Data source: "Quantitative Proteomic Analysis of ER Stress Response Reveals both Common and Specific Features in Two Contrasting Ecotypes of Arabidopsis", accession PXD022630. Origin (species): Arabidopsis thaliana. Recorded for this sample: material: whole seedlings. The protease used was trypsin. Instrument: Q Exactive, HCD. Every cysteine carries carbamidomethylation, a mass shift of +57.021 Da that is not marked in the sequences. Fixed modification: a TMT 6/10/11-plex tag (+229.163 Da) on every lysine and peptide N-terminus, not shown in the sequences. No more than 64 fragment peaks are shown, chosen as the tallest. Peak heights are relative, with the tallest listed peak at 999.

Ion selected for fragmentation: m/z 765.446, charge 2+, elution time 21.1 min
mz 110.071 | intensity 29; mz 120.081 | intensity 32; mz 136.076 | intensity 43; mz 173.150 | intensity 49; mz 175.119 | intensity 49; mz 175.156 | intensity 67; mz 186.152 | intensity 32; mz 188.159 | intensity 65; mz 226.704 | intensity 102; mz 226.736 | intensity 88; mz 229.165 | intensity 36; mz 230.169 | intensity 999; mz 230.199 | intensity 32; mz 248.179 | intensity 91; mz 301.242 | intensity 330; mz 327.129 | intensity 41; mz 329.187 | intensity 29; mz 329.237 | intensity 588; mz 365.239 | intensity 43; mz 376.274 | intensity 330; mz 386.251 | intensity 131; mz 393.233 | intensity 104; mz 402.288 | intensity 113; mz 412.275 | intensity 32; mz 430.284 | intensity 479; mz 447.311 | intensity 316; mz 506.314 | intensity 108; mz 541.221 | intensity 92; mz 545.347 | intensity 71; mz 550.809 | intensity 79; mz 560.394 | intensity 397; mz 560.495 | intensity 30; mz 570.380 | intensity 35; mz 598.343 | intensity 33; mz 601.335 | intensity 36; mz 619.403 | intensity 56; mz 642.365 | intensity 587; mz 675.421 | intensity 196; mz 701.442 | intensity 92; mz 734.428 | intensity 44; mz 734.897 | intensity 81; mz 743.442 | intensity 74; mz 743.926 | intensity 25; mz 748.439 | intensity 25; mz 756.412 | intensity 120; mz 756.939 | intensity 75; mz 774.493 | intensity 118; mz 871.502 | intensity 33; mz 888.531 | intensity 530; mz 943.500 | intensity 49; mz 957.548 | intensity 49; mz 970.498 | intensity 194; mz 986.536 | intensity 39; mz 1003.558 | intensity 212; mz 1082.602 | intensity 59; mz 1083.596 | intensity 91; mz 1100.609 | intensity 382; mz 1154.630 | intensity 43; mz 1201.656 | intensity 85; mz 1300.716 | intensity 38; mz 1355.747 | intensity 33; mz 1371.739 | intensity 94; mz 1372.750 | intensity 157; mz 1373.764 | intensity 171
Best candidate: VTPN(deam)NVDIAK
Certainty: almost certain
Formula: C62[13C]8H118N14[15N]2O21 | Calculated mass: 1528.8867 Da | Bond coverage: 9 of 9 | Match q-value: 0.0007 | Precursor neutral mass: 1528.877 Da
Matched peaks:
mz 110.071 | intensity 29 | ion ?; mz 120.081 | intensity 32 | ion ?; mz 136.076 | intensity 43 | ion ?; mz 173.150 | intensity 49 | ion ?; mz 175.119 | intensity 49 | ion ?; mz 175.156 | intensity 67 | ion ?; mz 186.152 | intensity 32 | ion ?; mz 188.159 | intensity 65 | ion ?; mz 226.704 | intensity 102 | ion ?; mz 226.736 | intensity 88 | ion ?; mz 229.165 | intensity 36 | ion ?; mz 230.169 | intensity 999 | ion intact tag; mz 230.199 | intensity 32 | ion ?; mz 248.179 | intensity 91 | ion ?; mz 301.242 | intensity 330 | ion a1; mz 327.129 | intensity 41 | ion PN(deam)N internal; mz 329.187 | intensity 29 | ion ?; mz 329.237 | intensity 588 | ion b1; mz 365.239 | intensity 43 | ion ?; mz 376.274 | intensity 330 | ion y1; mz 386.251 | intensity 131 | ion ?; mz 393.233 | intensity 104 | ion ?; mz 402.288 | intensity 113 | ion a2; mz 412.275 | intensity 32 | ion b2-H2O; mz 430.284 | intensity 479 | ion b2; mz 447.311 | intensity 316 | ion y2; mz 506.314 | intensity 108 | ion ?; mz 541.221 | intensity 92 | ion PN(deam)NVD internal; mz 545.347 | intensity 71 | ion ?; mz 550.809 | intensity 79 | ion y8²⁺; mz 560.394 | intensity 397 | ion y3; mz 560.495 | intensity 30 | ion ?; mz 570.380 | intensity 35 | ion ?; mz 598.343 | intensity 33 | ion ?; mz 601.335 | intensity 36 | ion y9²⁺; mz 619.403 | intensity 56 | ion ?; mz 642.365 | intensity 587 | ion b4; mz 675.421 | intensity 196 | ion y4; mz 701.442 | intensity 92 | ion ?; mz 734.428 | intensity 44 | ion ?; mz 734.897 | intensity 81 | ion ?; mz 743.442 | intensity 74 | ion ?; mz 743.926 | intensity 25 | ion ?; mz 748.439 | intensity 25 | ion ?; mz 756.412 | intensity 120 | ion b5; mz 756.939 | intensity 75 | ion p-NH3²⁺; mz 774.493 | intensity 118 | ion y5; mz 871.502 | intensity 33 | ion y6-NH3; mz 888.531 | intensity 530 | ion y6; mz 943.500 | intensity 49 | ion ?; mz 957.548 | intensity 49 | ion ?; mz 970.498 | intensity 194 | ion b7; mz 986.536 | intensity 39 | ion y7-NH3; mz 1003.558 | intensity 212 | ion y7; mz 1082.602 | intensity 59 | ion y8-H2O; mz 1083.596 | intensity 91 | ion ?; mz 1100.609 | intensity 382 | ion y8; mz 1154.630 | intensity 43 | ion b9; mz 1201.656 | intensity 85 | ion y9; mz 1300.716 | intensity 38 | ion ?; mz 1355.747 | intensity 33 | ion ?; mz 1371.739 | intensity 94 | ion ?; mz 1372.750 | intensity 157 | ion ?; mz 1373.764 | intensity 171 | ion ?